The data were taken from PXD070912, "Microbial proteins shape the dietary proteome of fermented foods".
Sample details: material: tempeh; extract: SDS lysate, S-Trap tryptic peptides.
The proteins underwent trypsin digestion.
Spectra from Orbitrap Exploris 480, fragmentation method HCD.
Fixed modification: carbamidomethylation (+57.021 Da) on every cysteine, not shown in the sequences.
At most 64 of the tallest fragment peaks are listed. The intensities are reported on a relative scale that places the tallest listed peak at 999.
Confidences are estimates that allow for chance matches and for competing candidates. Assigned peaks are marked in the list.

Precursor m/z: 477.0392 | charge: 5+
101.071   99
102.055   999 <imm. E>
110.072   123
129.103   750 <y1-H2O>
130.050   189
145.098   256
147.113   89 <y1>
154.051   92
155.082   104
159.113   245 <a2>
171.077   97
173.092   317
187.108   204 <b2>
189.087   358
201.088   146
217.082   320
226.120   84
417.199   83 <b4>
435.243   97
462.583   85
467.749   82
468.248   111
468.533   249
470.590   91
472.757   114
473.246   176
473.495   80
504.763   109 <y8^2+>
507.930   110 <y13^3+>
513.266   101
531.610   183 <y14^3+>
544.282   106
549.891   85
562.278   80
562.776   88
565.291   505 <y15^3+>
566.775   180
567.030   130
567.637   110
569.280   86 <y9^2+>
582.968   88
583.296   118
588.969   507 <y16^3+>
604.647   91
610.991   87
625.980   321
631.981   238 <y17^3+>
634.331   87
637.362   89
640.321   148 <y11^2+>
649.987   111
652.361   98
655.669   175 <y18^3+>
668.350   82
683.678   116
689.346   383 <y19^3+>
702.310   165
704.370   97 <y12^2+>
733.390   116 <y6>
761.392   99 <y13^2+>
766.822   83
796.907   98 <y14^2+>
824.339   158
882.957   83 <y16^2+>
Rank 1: VSETAEATANKAAEM(ox)KEATREK
Est. probability: 0.99
Mods: oxidation on M15 | Chemical formula: C96H165N29O39S | Monoisotopic mass: 2380.1540 Da | Mass error: +2.3 ppm | Cleavages seen: 14 of 21 | Neutral mass: 2380.160 Da | Residues the ladder does not order: V1-S2, M15-K16, E17-E21